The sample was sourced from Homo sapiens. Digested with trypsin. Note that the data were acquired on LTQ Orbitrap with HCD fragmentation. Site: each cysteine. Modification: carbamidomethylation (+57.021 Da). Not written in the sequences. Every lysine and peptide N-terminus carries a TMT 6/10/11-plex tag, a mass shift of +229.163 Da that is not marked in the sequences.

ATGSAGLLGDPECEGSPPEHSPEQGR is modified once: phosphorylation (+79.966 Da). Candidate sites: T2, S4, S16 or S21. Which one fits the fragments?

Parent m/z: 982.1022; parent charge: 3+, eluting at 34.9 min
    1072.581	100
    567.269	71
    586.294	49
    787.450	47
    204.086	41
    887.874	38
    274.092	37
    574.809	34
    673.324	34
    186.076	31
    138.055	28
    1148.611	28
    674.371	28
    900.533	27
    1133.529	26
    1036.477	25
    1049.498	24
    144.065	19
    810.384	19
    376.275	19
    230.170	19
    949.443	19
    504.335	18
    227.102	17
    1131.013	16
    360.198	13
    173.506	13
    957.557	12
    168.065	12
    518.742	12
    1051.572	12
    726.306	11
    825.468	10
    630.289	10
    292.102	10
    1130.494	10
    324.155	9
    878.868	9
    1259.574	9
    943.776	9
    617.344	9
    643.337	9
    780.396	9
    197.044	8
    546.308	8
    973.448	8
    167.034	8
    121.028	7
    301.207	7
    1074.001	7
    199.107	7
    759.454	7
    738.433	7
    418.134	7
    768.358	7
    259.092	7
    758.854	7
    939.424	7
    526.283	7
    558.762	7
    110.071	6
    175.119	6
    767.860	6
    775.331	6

It is on S16, making the peptide ATGSAGLLGDPECEGS[+79.9663]PPEHSPEQGR. Checked against y10^2 at 567.269, y6 at 673.324 and y10 at 1133.529: S16 fits, no fit for S21. Supporting ion data: b6 at 674.371, b7 at 787.450 and b10 at 1072.581. Fit: S16, not S4. b6 at 674.371, b7 at 787.450 and b10 at 1072.581 can be matched with the modification on S16, but not with it on T2.

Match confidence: secure, 99%
Peak identities: 1072.581 b10 | 567.269 y10^2 | 586.294 y5 | 787.450 b7 | 887.874 y16-H3PO4^2 | 673.324 y6 | 674.371 b6 | 900.533 b8 | 1133.529 y10 | 1036.477 y9 | 810.384 y7 | 230.170 cleaved tag | 949.443 parent-H3PO4^3 | 227.102 internal PE | 1131.013 b21-H3PO4^2 | 360.198 y3 | 957.557 b9 | 518.742 y9^2 | 630.289 y12-H3PO4^2 | 324.155 internal PPE | 1259.574 y12-H3PO4 | 617.344 b5 | 546.308 b4 | 301.207 b1 | 199.107 internal PE-CO | 759.454 a7 | 939.424 y8 | 110.071 imm(H) | 175.119 y1